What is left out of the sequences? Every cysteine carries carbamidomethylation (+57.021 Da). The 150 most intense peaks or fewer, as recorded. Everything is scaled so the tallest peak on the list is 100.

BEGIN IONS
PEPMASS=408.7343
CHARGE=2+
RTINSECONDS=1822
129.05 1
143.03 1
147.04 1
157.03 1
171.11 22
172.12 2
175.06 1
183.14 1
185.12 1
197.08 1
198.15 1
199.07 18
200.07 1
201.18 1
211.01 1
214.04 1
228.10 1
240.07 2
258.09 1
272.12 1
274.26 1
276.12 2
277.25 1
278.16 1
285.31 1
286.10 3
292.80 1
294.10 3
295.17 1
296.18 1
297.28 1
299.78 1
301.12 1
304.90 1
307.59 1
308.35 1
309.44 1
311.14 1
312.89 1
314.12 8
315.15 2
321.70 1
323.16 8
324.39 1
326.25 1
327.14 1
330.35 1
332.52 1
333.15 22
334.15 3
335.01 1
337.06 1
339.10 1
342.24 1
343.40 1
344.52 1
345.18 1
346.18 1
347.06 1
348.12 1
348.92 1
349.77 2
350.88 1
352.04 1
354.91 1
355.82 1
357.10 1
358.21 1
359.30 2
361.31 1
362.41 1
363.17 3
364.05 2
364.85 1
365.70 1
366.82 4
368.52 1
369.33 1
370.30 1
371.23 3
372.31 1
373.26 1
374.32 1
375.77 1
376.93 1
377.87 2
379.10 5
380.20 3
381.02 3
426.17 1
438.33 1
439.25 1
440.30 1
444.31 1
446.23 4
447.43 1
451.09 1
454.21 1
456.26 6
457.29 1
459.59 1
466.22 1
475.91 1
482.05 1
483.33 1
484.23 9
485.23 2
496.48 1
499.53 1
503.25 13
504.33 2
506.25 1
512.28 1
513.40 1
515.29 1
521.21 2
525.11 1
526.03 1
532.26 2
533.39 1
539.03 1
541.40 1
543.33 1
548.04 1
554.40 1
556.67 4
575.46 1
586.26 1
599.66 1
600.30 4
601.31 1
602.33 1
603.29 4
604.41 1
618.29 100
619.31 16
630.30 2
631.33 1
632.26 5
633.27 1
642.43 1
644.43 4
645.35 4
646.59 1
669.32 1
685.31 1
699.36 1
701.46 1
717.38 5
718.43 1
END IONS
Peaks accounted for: 171.11 (a2); 199.07 (b2); 276.12 (y2); 286.10 (a3); 314.12 (b3); 333.15 (y3); 359.30 (y7++); 371.23 (b4); 446.23 (y4); 447.43 (y4 isotope); 456.26 (a5); 484.23 (b5); 485.23 (b5 isotope); 503.25 (y5); 504.33 (y5 isotope); 600.30 (y6-H2O); 601.31 (y6-H2O isotope); 618.29 (y6); 619.31 (y6 isotope); 717.38 (y7); 718.43 (y7 isotope)
Best candidate: VVDGIGTR
Conf.: confident, 99%
Elemental formula: C34H61N11O12 | Calculated mass: 815.4501 Da | Explained intensity: 61% | Backbone bonds with an ion: 6 of 7 | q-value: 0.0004 | Order taken from the database: T7-R8

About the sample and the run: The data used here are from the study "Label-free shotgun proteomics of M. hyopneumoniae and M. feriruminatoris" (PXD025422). The study covers Mesomycoplasma hyopneumoniae 232 and Mycoplasma feriruminatoris. Recorded for this sample: strain: 232; material: cells; medium: Hayflick medium without glucose with 0.5% sodium pyruvate; time: 48 h growth. Proteolysis was carried out with trypsin. For these measurements the instrument was LTQ Orbitrap Velos and fragmentation was done by CID. Fragment masses are of low resolution, good to about 0.5 m/z.